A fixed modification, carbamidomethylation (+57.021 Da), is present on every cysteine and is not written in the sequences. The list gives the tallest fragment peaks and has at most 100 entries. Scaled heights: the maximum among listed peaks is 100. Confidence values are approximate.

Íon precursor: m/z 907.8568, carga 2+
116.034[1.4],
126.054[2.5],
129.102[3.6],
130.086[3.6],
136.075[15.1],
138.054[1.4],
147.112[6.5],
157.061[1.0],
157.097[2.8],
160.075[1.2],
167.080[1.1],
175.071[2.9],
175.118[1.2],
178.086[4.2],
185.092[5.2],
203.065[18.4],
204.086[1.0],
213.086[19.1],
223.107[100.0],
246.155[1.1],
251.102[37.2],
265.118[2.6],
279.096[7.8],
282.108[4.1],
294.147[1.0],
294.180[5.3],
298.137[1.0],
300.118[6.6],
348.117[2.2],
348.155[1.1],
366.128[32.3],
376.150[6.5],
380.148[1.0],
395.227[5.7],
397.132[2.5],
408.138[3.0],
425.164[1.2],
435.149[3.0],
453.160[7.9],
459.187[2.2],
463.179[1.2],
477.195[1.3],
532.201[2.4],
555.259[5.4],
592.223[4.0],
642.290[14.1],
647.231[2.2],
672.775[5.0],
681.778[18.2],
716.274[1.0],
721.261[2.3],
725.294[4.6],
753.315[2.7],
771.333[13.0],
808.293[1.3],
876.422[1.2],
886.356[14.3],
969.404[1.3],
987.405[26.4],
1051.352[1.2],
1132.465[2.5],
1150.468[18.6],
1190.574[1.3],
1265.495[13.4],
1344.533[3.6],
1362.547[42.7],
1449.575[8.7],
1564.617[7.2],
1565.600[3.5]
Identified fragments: [(147.112, "y1 +K"), (294.180, "y2 +F"), (395.227, "y3 +T"), (555.259, "y4 +C"), (642.290, "y5 +S"), (771.333, "y6 +E"), (886.356, "y7 +D"), (987.405, "y8 +T"), (1150.468, "y9 +Y"), (1265.495, "y10 +D"), (1362.547, "y11 +P"), (681.778, "y11++"), (1449.575, "y12 +S"), (725.294, "y12++"), (1564.617, "y13 +D"), (251.102, "b2 +SY"), (366.128, "b3 +D"), (453.160, "b4 +S"), (129.102, "y1-H2O"), (130.086, "y1-NH3"), (753.315, "y6-H2O"), (969.404, "y8-H2O"), (1132.465, "y9-H2O"), (1344.533, "y11-H2O"), (672.775, "y11-H2O++"), (348.117, "b3-H2O"), (435.149, "b4-H2O"), (532.201, "b5-H2O"), (647.231, "b6-H2O"), (223.107, "a2"), (425.164, "a4"), (157.097, "int. SP-CO"), (167.080, "int. SP-H2O"), (175.071, "int. DS-CO"), (185.092, "int. SP"), (203.065, "int. DS"), (213.086, "int. PD"), (265.118, "int. YT"), (279.096, "int. YD"), (282.108, "int. DSP-H2O"), (300.118, "int. DSP"), (376.150, "int. PDY"), (463.179, "int. YDSP"), (477.195, "int. PDYT"), (592.223, "int. PDYTD"), (721.261, "int. PDYTDE"), (136.075, "Y immonium")]
Leading candidate: SYDSPDYTDESCTFK (very high, 99%)
Calculated monoisotopic mass: 1813.6989 Da; Mass error: +0.1 ppm; Cleavages seen: 13 of 14; Protein: Interferon alpha/beta receptor 2 (IFNAR2, P48551); Position in protein: 28-42; Protein's organism: Homo sapiens; Measured neutral mass: 1813.699 Da

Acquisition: The sample was obtained from Homo sapiens. The sample: material: urine; clinical group: healthy; extract: protein fraction (ultrafiltration retentate, digested); fraction: fraction 3-5; method: LC-MS/MS, Q Exactive. Fragmented using HCD.